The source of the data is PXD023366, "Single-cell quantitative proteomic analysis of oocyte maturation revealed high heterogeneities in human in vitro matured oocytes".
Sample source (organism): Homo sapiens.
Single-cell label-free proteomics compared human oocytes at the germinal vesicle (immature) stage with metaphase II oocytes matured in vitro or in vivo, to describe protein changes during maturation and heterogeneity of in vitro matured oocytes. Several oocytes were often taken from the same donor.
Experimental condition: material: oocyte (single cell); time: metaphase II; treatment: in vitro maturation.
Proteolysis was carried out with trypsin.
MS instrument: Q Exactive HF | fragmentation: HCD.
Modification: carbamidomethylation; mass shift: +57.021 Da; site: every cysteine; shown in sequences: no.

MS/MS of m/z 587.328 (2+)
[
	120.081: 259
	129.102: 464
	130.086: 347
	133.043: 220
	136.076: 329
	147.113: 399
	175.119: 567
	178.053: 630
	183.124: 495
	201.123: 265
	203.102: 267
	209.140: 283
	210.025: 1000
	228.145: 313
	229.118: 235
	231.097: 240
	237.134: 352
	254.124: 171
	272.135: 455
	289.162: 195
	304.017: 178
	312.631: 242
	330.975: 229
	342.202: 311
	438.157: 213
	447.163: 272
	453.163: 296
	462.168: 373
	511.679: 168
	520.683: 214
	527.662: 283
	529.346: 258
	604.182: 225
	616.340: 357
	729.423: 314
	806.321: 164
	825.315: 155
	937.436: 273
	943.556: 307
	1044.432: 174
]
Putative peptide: TETLLLQAER
Probability: 90%
Next best: n/a
PTMs: none | Elemental formula: C50H88N14O18 | Theoretical neutral mass: 1172.6401 Da | Share of listed intensity explained: 16% | Backbone bonds with an ion: 4 of 9 | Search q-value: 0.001 | Protein: NELL2-interacting cell ontogeny regulator 1 (NICOL1, Q5BLP8) | Measured neutral mass: 1172.641 Da
Matched peaks: [(175.119, "y1"), (203.102, "a2"), (231.097, "b2"), (616.340, "y5"), (729.423, "y6"), (943.556, "y8")]